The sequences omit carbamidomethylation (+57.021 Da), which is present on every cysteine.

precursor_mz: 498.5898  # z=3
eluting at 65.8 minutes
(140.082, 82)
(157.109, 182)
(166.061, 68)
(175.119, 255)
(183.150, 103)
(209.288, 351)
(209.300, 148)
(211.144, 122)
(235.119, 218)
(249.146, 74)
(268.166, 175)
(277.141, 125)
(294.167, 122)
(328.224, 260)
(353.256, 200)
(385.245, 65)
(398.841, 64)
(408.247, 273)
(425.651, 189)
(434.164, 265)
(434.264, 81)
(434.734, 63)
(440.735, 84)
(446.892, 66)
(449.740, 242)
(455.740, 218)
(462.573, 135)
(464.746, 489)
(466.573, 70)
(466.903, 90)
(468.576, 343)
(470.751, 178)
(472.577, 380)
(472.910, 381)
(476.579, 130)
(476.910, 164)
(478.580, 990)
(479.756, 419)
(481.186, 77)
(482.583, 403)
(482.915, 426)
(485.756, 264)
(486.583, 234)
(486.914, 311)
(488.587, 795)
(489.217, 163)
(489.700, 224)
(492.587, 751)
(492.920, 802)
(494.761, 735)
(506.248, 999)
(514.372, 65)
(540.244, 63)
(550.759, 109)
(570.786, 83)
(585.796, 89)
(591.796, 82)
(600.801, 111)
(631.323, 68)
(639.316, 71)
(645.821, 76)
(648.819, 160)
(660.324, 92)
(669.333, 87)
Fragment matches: none made
Rank 1: no reliable match

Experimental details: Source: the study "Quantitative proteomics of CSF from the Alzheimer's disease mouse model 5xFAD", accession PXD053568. The sample derives from Mus musculus. Cleaved with trypsin. Instrument: Q Exactive HF; fragmentation: HCD.